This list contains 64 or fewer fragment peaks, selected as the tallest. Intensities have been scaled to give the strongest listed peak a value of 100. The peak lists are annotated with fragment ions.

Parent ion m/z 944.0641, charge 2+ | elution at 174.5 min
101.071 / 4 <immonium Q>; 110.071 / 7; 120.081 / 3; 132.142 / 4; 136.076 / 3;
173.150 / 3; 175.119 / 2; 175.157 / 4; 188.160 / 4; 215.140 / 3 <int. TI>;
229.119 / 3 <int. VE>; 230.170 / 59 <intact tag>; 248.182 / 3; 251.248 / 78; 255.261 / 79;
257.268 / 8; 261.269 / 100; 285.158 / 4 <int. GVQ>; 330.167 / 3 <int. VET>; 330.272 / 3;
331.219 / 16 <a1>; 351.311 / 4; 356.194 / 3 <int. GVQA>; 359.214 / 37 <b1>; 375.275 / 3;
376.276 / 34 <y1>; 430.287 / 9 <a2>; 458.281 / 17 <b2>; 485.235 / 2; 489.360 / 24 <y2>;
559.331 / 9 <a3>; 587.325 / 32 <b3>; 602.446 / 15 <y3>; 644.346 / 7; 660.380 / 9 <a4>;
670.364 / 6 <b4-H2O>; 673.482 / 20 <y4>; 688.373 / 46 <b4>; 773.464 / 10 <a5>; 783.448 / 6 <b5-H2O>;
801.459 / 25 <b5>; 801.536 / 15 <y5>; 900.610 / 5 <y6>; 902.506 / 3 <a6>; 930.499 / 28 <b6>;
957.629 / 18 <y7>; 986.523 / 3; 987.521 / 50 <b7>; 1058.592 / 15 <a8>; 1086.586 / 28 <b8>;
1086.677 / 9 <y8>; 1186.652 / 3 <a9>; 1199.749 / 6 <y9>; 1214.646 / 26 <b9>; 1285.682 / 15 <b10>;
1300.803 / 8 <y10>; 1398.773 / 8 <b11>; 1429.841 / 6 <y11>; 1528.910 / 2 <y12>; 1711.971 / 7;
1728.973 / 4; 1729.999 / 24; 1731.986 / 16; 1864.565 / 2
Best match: [TMT6plex]-EVETIEGVQALLK[TMT6plex]
Conf.: 0.99
Modified residues: a TMT 6/10/11-plex tag on the N-terminus and a TMT 6/10/11-plex tag on K13 | Monoisotopic mass: 1886.1130 Da | Share of listed intensity explained: 63% | Cleavages seen: 12 of 12 | Source protein: Tektin (MGAL_10B025588, A0A8B6GPN2) | Residues: 139-151 | Protein's organism: Mytilus galloprovincialis | Measured neutral mass: 1886.114 Da

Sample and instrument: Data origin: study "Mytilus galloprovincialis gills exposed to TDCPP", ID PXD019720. Organism(s): Mytilus galloprovincialis. Sample details: run type: fraction series; material: gills; mixed conditions: control, solvent control (acetone) and TDCPP 10 µg/L at 7 and 28 days; extract: high pH reversed-phase peptide fraction; fraction: fraction 5. Proteins were subjected to digestion with trypsin. Instrument used: LTQ Orbitrap Elite.